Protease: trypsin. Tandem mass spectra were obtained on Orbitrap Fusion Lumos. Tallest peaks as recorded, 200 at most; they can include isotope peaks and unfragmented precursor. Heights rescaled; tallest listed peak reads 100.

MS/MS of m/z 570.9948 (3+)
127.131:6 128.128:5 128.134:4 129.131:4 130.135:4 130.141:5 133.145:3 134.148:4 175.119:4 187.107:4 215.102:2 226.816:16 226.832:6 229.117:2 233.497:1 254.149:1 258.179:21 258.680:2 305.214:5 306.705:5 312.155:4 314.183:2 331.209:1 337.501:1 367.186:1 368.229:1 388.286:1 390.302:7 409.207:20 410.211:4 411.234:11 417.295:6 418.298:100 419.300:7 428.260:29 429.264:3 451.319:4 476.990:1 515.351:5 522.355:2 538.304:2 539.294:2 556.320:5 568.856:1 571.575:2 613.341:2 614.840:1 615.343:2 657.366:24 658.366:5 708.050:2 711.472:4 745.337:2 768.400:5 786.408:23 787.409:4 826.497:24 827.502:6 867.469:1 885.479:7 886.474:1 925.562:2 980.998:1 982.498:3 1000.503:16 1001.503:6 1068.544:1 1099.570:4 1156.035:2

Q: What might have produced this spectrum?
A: {"[TMTpro]-LPPVDVETQPGVR": 0.99}

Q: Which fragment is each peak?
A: 175.12 -> y1; 331.21 -> y3; 428.26 -> y4; 556.32 -> y5; 657.37 -> y6; 786.41 -> y7; 885.48 -> y8; 1000.50 -> y9; 1099.57 -> y10; 418.30 -> b1; 515.35 -> b2; 711.47 -> b4; 826.50 -> b5; 925.56 -> b6; 314.18 -> y3-NH3; 411.23 -> y4-NH3; 539.29 -> y5-NH3; 768.40 -> y7-H2O; 867.47 -> y8-H2O; 982.50 -> y9-H2O; 390.30 -> a1; 187.11 -> internal VD-CO; 215.10 -> internal VD; 229.12 -> internal VE; 254.15 -> internal PGV; 312.16 -> internal PVD; 409.21 -> internal PPVD; 305.21 -> tag ion; 127.13 -> tag reporter; 128.13 -> tag reporter; 128.13 -> tag reporter; 129.13 -> tag reporter; 130.14 -> tag reporter; 130.14 -> tag reporter; 133.15 -> tag reporter; 134.15 -> tag reporter; 410.21 -> internal PPVD+i; 419.30 -> b1+i; 429.26 -> y4+i; 658.37 -> y6+i; 787.41 -> y7+i; 827.50 -> b5+i; 1001.50 -> y9+i

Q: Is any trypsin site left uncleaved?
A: There are none.